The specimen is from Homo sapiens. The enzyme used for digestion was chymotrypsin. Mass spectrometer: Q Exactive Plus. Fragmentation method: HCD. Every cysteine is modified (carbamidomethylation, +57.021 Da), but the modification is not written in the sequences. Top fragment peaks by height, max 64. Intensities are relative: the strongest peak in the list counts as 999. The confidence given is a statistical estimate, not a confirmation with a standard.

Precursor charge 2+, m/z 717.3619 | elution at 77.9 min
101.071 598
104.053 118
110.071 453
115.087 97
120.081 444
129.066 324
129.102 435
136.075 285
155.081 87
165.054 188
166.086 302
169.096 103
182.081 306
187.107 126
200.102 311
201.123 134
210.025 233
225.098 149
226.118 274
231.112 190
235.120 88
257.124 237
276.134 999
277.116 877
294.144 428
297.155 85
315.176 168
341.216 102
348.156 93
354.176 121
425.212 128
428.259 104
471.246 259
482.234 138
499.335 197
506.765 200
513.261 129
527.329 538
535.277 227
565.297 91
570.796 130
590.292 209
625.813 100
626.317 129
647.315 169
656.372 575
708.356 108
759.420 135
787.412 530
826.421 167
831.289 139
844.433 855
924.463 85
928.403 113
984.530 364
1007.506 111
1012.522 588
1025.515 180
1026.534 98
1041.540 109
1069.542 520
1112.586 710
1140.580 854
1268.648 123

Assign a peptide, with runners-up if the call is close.
ASRLVEMGPAGAQF
P(correct): 99%

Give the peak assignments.
166.086,y1+ +F
294.144,y2+ +Q
590.292,y6+
647.315,y7+ +G
315.176,b3+ +ASR
428.259,b4+ +L
527.329,b5+ +V
656.372,b6+ +E
787.412,b7+ +M
844.433,b8+ +G
471.246,b9++ +P
1012.522,b10+ +A
506.765,b10++
1069.542,b11+ +G
535.277,b11++
1140.580,b12+ +A
570.796,b12++
1268.648,b13+ +Q
276.134,y2-H2O+
277.116,y2-NH3+
348.156,y3-NH3+
826.421,b8-H2O+
924.463,b9-NH3+
625.813,b13-H2O++
499.335,a5+
759.420,a7+
984.530,a10+
1112.586,a12+
708.356,precursor-H2O++
129.066,internal AG
155.081,internal GP
169.096,internal PA
200.102,internal AQ
226.118,internal GPA
257.124,internal GAQ
297.155,internal PAGA
425.212,internal PAGAQ
101.071,immonium Q
104.053,immonium M
120.081,immonium F
626.317,b13-H2O++ iso1